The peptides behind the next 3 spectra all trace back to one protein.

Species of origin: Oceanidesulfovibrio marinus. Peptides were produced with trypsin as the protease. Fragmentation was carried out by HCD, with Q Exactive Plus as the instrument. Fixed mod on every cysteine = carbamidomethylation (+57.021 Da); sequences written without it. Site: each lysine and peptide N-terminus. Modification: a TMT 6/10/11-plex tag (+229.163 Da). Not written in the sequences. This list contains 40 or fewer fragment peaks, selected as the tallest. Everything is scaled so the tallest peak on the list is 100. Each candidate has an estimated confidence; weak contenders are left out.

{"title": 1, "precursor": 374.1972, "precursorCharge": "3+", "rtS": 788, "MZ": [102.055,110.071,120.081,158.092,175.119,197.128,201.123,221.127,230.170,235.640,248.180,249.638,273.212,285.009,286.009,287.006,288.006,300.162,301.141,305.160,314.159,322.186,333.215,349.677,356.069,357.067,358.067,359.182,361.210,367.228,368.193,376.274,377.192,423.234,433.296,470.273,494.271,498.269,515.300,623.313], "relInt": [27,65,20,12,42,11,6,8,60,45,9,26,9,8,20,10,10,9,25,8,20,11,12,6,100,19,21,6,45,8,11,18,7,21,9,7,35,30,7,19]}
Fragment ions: 175.119 (y1), 322.186 (y2), 423.234 (y3), 494.271 (y4), 623.313 (y5), 361.210 (b1), 498.269 (b2), 249.638 (b2²⁺), 314.159 (b3²⁺), 349.677 (b4²⁺), 158.092 (y1-NH3), 305.160 (y2-NH3), 333.215 (a1), 470.273 (a2), 368.193 (p-H2O³⁺), 102.055 (imm E), 110.071 (imm H), 120.081 (imm F), 230.170 (intact tag)
Best candidate: MHEATFR, 99%

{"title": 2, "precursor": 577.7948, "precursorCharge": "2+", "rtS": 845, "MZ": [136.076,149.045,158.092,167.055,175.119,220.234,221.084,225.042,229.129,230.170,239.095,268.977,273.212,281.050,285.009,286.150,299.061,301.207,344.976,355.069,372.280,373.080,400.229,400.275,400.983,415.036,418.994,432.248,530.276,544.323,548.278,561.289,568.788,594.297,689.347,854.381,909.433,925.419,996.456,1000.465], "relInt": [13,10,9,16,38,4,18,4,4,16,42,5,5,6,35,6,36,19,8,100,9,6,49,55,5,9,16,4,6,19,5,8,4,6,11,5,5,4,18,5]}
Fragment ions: 175.119 (y1), 594.297 (y5), 854.381 (y7), 301.207 (b1), 432.248 (b2), 561.289 (b3), 689.347 (b4), 909.433 (b6), 158.092 (y1-NH3), 229.129 (y2-NH3), 286.150 (y3-NH3), 273.212 (a1), 568.788 (p-H2O²⁺), 136.076 (imm Y), 230.170 (intact tag)
Best candidate: AMEQYGAR, 99%

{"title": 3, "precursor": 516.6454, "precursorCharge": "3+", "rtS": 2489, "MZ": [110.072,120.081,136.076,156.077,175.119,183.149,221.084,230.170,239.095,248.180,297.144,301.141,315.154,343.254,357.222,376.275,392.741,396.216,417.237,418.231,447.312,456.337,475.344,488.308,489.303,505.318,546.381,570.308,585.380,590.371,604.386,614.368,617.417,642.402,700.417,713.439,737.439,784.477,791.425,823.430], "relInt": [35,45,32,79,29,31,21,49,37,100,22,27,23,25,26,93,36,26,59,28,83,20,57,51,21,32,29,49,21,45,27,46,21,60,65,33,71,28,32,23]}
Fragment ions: 376.275 (y1), 447.312 (y2), 546.381 (y3), 617.417 (y4), 614.368 (b4), 713.439 (b5), 784.477 (b6), 230.170 (intact tag)
Best candidate: AAELVAM[+15.9949]AVAK, 99%

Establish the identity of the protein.
Disulfide reductase (DQK91_21720, A0A6P1ZBR9).

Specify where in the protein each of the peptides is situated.
MHEATFR (72-78), AAELVAMAVAK (114-124), AMEQYGAR (446-453).

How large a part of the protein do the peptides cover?
They cover 26 of 659 residues (4%).